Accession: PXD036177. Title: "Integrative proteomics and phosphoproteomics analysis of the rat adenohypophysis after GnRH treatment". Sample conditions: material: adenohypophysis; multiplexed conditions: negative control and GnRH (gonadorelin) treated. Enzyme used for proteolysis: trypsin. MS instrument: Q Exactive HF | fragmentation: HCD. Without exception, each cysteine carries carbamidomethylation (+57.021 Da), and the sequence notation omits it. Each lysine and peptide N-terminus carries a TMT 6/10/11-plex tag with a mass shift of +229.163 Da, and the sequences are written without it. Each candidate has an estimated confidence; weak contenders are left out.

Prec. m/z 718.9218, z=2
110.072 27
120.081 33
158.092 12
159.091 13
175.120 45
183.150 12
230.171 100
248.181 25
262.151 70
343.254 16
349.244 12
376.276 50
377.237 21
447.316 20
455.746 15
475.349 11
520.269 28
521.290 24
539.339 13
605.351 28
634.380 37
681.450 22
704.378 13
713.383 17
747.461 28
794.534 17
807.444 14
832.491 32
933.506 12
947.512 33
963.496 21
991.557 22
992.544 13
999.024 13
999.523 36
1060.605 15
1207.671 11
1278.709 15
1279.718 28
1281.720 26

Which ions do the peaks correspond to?
175.120 = y1+ | 832.491 = y8+ | 947.512 = y9+ | 1060.605 = y10+ | 377.237 = b1+ | 605.351 = b3+ | 807.444 = b5+ | 991.557 = b7+ | 158.092 = y1-NH3+ | 349.244 = a1+ | 120.081 = imm(F) | 230.171 = tag ion

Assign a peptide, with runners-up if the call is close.
FIDTTLAITGR (prob. 99%)